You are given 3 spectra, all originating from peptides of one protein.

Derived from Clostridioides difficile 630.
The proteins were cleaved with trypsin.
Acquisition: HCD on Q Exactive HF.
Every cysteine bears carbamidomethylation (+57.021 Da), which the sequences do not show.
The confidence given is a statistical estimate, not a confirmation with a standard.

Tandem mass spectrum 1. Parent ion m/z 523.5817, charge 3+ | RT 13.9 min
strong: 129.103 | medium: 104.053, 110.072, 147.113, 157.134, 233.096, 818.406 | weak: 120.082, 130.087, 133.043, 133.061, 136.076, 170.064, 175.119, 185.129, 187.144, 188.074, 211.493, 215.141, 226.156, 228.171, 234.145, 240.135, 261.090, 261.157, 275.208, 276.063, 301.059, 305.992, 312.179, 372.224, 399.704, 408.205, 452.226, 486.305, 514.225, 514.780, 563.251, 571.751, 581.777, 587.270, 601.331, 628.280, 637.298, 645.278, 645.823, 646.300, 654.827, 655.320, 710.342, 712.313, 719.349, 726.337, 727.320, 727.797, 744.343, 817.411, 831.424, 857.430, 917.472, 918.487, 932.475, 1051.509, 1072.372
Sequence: MEKEGHLVCNHSK
Conf.: confident
Competing matches: nothing close
Labelled peaks: 147.11 (y1), 234.15 (y2), 645.28 (y5), 744.34 (y6), 857.43 (y7), 1051.51 (y9), 654.83 (y11²⁺), 719.35 (y12²⁺), 261.09 (b2), 712.31 (b6), 129.10 (y1-H2O), 130.09 (y1-NH3), 726.34 (y6-H2O), 727.32 (y6-NH3), 581.78 (y10-H2O²⁺), 645.82 (y11-H2O²⁺), 710.34 (y12-H2O²⁺), 233.10 (a2), 452.23 (internal-KEGH), 104.05 (imm(M)), 110.07 (imm(H)), 133.04 (imm(C(cam)))

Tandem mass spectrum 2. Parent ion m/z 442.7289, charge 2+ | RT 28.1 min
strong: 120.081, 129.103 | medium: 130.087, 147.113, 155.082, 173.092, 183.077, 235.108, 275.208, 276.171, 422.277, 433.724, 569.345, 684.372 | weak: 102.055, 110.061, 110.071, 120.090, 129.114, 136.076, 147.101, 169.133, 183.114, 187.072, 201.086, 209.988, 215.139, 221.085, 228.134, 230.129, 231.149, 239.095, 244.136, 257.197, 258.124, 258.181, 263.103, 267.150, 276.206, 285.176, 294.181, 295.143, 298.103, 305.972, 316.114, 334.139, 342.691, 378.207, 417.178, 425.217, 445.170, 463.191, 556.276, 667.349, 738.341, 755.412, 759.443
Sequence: EADFFKK
Conf.: confident
Competing matches: nothing close
Labelled peaks: 147.11 (y1), 275.21 (y2), 422.28 (y3), 569.35 (y4), 285.18 (y4²⁺), 684.37 (y5), 342.69 (y5²⁺), 755.41 (y6), 378.21 (y6²⁺), 201.09 (b2), 316.11 (b3), 738.34 (b6), 129.10 (y1-H2O), 130.09 (y1-NH3), 257.20 (y2-H2O), 258.18 (y2-NH3), 667.35 (y5-NH3), 183.08 (b2-H2O), 298.10 (b3-H2O), 445.17 (b4-H2O), 102.06 (a1), 173.09 (a2), 433.72 (p-H2O²⁺), 187.07 (internal-AD), 235.11 (internal-DF-CO), 263.10 (internal-DF), 267.15 (internal-FF-CO), 276.17 (internal-FK), 295.14 (internal-FF), 334.14 (internal-ADF), 120.08 (imm(F))

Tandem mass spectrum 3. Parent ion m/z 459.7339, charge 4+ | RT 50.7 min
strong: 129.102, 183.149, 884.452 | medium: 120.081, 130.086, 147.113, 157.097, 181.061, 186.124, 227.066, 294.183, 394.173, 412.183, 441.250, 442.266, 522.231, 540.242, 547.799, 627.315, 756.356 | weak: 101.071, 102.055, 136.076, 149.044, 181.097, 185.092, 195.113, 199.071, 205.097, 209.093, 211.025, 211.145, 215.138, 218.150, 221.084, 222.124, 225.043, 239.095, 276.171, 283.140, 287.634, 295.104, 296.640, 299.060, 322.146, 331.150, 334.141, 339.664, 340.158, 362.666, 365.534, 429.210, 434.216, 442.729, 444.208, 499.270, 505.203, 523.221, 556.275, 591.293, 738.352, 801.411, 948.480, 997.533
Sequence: EDGKQPSPIKEADFFK
Conf.: confident
Competing matches: nothing close
Labelled peaks: 147.11 (y1), 294.18 (y2), 441.25 (y3), 556.28 (y4), 627.32 (y5), 756.36 (y6), 884.45 (y7), 442.73 (y7²⁺), 997.53 (y8), 499.27 (y8²⁺), 547.80 (y9²⁺), 365.53 (y9³⁺), 129.10 (y1-H2O), 130.09 (y1-NH3), 276.17 (y2-H2O), 738.35 (y6-H2O), 434.22 (y7-NH3²⁺), 227.07 (b2-H2O), 412.18 (b4-H2O), 540.24 (b5-H2O), 362.67 (b7-H2O²⁺), 102.06 (a1), 157.10 (internal-PS-CO), 183.15 (internal-PI-CO), 185.09 (internal-PS), 186.12 (internal-GK), 211.15 (internal-PI), 334.14 (internal-ADF), 429.21 (internal-DGKQ), 442.27 (internal-IKEA), 444.21 (internal-KEAD), 101.07 (imm(Q)), 120.08 (imm(F))

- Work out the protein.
  Delta-lactam-biosynthetic de-N-acteylase (CD630_14300, Q18BV2).

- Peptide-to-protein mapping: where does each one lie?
  EDGKQPSPIKEADFFK (55-70), EADFFKK (65-71), MEKEGHLVCNHSK (131-143).

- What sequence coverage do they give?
  The coverage comes to 30 of 274 residues, or 11%.